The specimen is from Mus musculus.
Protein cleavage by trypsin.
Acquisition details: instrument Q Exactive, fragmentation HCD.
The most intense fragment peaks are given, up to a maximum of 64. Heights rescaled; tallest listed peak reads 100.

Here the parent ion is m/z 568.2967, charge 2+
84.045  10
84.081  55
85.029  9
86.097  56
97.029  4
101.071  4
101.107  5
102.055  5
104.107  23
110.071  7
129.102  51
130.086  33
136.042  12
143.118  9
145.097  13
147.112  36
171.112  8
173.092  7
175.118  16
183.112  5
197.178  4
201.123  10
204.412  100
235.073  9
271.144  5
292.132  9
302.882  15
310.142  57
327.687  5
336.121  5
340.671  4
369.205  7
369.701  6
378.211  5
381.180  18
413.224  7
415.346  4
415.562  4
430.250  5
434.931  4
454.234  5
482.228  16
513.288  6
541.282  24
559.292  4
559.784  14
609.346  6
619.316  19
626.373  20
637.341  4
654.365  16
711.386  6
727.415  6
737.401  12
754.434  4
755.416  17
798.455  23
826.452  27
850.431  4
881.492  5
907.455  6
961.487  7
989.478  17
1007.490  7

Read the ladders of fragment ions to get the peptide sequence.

A neutral mass of 1134.579 Da follows from the precursor at m/z 568.2967 with charge 2+.

Stepping through the y ions from the C-terminus, beginning from water plus a proton (19.018):
y1 147.112: +128.094 = K
y2 310.142: +163.030 = M(+31.99)
y3 381.180: +71.038 = A
y4 482.228: +101.048 = T
MH+ exceeds the last y ion by 653.36, corresponding to a gap (residues unknown)

b ladder, read from the N-terminal end, beginning with a proton (1.007):
b 413.224: +412.217 = a gap (residues unknown)
b 541.282: +128.058 = Q
b 654.365: +113.083 = L/I
b 755.416: +101.051 = T
b 826.452: +71.036 = A
b 989.478: +163.026 = M(+31.99)
Going from the last b ion to the whole peptide (MH+ minus water): 128.10 = K

Partial sequence: [412.217]QLTAM(+31.99)K. Leu and Ile weigh the same, so both are written L.

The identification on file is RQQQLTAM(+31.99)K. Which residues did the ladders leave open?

412.217: RQQ, 412.218 by calculation
Calculated mass 1134.582 Da; observed 1134.579 Da.

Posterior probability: 90%
Peak assignments: 84.045 is imm(Q-NH3), 84.081 is imm(K-NH3), 86.097 is imm(L/I), 101.071 is imm(Q), 101.107 is imm(K), 129.102 is y1-H2O, 130.086 is y1-NH3, 145.097 is TA-CO internal, 147.112 is y1, 173.092 is TA internal, 235.073 is AM(+31.99) internal, 271.144 is b4^2+, 292.132 is y2-H2O, 310.142 is y2, 327.687 is b5^2+, 336.121 is TAM(+31.99) internal, 369.205 is b6-H2O^2+, 369.701 is b6-NH3^2+, 378.211 is b6^2+, 381.180 is y3, 413.224 is b3, 482.228 is y4, 513.288 is a4, 541.282 is b4, 559.292 is precursor-H2O^2+, 559.784 is precursor-NH3^2+, 626.373 is a5, 637.341 is b5-NH3, 654.365 is b5, 727.415 is a6, 737.401 is b6-H2O, 755.416 is b6, 798.455 is a7, 826.452 is b7, 961.487 is a8, 989.478 is b8